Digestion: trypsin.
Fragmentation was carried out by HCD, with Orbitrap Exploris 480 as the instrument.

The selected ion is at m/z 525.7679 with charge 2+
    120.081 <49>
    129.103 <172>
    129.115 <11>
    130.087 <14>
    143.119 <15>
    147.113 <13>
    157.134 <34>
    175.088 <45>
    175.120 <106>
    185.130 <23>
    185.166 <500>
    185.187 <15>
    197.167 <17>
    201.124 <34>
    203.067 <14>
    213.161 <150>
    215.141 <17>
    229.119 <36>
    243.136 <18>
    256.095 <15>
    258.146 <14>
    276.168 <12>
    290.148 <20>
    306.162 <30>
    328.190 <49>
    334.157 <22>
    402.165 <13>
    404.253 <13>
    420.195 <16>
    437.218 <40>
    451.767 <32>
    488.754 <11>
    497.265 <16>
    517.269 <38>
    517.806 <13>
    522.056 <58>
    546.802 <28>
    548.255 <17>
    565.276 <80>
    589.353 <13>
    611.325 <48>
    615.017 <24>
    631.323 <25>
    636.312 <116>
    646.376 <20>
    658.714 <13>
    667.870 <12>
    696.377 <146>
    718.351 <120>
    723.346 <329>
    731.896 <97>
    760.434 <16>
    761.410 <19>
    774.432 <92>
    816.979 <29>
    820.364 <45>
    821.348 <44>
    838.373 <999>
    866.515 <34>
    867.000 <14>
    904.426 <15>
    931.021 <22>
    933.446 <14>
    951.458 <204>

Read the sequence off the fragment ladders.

From precursor m/z 525.7679 and charge 2+, the neutral mass comes to 1049.521 Da.

The y ladder begins at 19.018 (water plus a proton) and is read from the C-terminus:
y1 175.120: +156.102 = R
y2 290.148: +115.028 = D
y3 437.218: +147.070 = F
y4 565.276: +128.058 = Q
y5 636.312: +71.036 = A
y6 723.346: +87.034 = S
y7 838.373: +115.027 = D
y8 951.458: +113.085 = L/I
From the last y ion to the intact peptide (MH+): 99.07 = V

The b-ion series, read from the N-terminus, with a start of 1.007 (one proton):
b2 213.161: +212.154 = a gap that may be L/I + V (this step gives no order)
b3 328.190: +115.029 = D

The peptide VLDSAQFDR is the match, with a theoretical mass of 1049.514 Da. Telling L from I takes more than these masses.

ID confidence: 99%
Fragment ions: imm(F) at 120.081, imm(R) at 129.115, y(1) at 175.120, a(2) at 185.166, internal-LD-CO at 201.124, internal-DS at 203.067, b(2) at 213.161, internal-LD at 229.119, y(2) at 290.148, b(3) at 328.190, internal-DSAQ at 402.165, y(3)-NH3 at 420.195, y(3) at 437.218, y(4) at 565.276, y(5) at 636.312, y(6) at 723.346, y(7)-H2O at 820.364, y(7)-NH3 at 821.348, y(7) at 838.373, y(8)-H2O at 933.446, y(8) at 951.458